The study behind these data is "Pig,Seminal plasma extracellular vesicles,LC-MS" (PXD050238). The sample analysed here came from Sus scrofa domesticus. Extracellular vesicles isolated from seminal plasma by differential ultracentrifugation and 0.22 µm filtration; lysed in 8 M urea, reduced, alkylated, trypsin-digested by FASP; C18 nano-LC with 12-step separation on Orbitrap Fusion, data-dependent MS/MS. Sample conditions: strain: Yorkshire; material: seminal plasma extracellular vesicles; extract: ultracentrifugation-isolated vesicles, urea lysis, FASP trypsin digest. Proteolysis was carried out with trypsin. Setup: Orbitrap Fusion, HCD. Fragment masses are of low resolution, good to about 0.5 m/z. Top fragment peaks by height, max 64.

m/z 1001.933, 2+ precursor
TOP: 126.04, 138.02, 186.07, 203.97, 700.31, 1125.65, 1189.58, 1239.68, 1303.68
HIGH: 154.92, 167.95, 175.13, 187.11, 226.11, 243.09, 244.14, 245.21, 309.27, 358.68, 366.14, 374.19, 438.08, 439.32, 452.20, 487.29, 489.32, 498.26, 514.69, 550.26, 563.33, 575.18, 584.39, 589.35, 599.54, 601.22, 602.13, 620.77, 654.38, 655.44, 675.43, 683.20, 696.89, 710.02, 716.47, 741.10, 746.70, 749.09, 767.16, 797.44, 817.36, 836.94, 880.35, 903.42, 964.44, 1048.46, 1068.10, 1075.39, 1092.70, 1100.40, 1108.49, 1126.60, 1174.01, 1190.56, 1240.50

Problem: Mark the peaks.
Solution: 175.13 is y1 | 374.19 is y3 | 489.32 is y4 | 817.36 is y7 | 964.44 is y8 | 1189.58 is y10 | 1303.68 is y11 | 245.21 is b2 | 487.29 is b4 | 601.22 is b5 | 700.31 is b6 | 683.20 is b6-NH3 | 797.44 is b7-NH3 | 602.13 is b5 isotope | 1190.56 is y10 isotope

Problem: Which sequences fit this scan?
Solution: DENQNVNPQM(ox)AQEDAQR, confident

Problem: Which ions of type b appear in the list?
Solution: b2, b4, b5 and b6.